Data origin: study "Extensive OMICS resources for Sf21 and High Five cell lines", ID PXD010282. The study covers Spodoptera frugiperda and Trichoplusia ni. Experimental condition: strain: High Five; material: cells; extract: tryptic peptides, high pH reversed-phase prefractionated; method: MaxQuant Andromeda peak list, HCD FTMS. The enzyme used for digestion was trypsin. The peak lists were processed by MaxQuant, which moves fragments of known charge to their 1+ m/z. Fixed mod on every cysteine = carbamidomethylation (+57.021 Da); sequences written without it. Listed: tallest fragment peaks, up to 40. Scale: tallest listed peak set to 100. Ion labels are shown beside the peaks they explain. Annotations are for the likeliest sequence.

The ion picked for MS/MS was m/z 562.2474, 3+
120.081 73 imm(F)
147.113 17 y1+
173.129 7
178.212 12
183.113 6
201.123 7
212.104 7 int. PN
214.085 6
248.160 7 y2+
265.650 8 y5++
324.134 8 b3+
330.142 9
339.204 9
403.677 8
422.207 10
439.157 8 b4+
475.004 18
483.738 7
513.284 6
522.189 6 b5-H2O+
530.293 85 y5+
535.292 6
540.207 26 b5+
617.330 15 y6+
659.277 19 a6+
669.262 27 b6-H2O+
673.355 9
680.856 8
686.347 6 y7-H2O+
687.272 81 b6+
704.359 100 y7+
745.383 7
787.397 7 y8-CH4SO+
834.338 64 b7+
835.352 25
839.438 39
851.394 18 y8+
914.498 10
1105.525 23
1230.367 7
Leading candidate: DAHDTFFM[+15.9949]SSPNATK
How sure: very high
PTMs: oxidation on M8 | Molecular formula: C72H105N19O26S | Precursor mass error: +0.3 ppm | Source protein: phenylalanine--tRNA ligase (LOC113496381, A0A7E5VSX5) | Taxon: Trichoplusia ni